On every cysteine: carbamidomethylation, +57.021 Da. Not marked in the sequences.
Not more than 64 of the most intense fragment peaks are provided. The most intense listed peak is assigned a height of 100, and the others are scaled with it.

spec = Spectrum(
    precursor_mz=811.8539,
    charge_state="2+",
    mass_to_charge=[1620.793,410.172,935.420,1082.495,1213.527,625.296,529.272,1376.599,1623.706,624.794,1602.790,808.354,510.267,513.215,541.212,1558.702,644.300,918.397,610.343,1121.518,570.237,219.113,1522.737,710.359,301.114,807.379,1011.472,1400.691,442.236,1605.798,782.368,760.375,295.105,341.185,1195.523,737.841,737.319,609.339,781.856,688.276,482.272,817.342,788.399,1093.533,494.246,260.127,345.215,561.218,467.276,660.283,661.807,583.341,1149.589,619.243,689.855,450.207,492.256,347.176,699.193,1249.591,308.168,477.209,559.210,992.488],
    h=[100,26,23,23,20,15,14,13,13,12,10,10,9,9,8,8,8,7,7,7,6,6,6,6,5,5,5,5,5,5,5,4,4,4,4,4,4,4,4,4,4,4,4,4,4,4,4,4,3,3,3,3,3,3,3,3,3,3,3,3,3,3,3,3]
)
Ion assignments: [(442.236, "y(4)"), (529.272, "y(5) +S"), (644.300, "y(6) +D"), (807.379, "y(7) +Y"), (935.420, "y(8) +Q"), (1082.495, "y(9) +F"), (1213.527, "y(10) +M"), (1376.599, "y(11) +Y"), (410.172, "b(3) +M(+15.99)VY"), (541.212, "b(4) +M"), (688.276, "b(5) +F"), (918.397, "y(8)-NH3"), (1195.523, "y(10)-H2O"), (219.113, "a(2)"), (513.215, "a(4)"), (660.283, "a(5)"), (570.237, "internal YMFQ")]
Proposed peptide: M(+15.99)VYMFQYDSTHGK [99%]
Modifications: oxidation on M1 | Theoretical neutral mass: 1621.6905 Da | Share of listed intensity explained: 36% | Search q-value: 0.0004 | Observed mass: 1621.693 Da | Specificity: one end was not made by the enzyme

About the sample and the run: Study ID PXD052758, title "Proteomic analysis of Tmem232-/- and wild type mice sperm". The material is from Mus musculus. Conditions of this sample: material: sperm from caudal epididymis; time: 8 weeks old; multiplexed genotypes: Tmem232 knockout and wild type. Digestion enzyme: trypsin. Run on timsTOF Pro. Fragments with a clear isotope pattern were recalculated as singly charged ions.